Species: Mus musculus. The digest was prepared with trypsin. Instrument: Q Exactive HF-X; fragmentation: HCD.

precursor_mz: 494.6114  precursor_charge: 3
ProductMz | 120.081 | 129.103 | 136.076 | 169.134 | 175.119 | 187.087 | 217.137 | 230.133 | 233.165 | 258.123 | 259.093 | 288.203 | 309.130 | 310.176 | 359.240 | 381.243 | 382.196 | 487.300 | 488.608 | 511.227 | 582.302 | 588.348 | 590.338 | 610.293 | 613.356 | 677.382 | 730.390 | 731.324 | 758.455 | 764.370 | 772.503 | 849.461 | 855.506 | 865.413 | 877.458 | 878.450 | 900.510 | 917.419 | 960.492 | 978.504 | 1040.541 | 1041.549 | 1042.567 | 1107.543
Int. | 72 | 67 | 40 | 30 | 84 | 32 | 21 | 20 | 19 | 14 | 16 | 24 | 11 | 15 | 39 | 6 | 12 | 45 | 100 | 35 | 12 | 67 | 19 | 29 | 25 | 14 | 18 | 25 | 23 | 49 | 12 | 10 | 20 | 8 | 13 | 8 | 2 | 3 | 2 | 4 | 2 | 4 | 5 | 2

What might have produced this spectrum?
QQDRVPGLTQALR
P(correct): 0.99

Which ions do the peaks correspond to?
175.119 y1 +R, 288.203 y2 +L, 359.240 y3 +A, 487.300 y4 +Q, 588.348 y5 +T, 758.455 y7 +GL, 855.506 y8 +P, 613.356 y11^2+ +DRV, 677.382 y12^2+ +Q, 511.227 b4-NH3, 610.293 b5-NH3, 764.370 b7-NH3, 382.196 b7-H2O^2+, 877.458 b8-NH3, 978.504 b9-NH3, 488.608 p-H2O^3+

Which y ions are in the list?
y1, y2, y3, y4, y5, y7, y8, y11 and y12.